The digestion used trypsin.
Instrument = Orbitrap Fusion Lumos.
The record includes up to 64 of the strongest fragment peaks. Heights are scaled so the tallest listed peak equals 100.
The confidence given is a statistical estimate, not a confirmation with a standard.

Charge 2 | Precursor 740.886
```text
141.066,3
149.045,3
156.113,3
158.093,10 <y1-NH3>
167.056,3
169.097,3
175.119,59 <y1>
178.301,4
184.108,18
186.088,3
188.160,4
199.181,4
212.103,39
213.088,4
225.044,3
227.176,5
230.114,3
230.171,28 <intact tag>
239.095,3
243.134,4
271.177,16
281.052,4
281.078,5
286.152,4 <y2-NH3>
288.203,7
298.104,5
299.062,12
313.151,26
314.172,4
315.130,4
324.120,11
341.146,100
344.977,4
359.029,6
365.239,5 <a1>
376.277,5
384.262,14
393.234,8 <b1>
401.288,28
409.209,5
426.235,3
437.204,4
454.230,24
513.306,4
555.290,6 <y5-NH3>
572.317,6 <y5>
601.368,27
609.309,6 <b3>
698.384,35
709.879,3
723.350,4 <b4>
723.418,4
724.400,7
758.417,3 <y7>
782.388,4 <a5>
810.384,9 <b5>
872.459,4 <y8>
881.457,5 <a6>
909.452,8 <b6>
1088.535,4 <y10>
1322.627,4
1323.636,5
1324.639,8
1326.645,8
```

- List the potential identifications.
    [+229.1629]-YSENSVPATQR - 99%

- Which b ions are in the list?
  b1, b3, b4, b5 and b6.

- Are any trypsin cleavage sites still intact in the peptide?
  No missed sites.

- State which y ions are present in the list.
  y1, y5, y7, y8 and y10.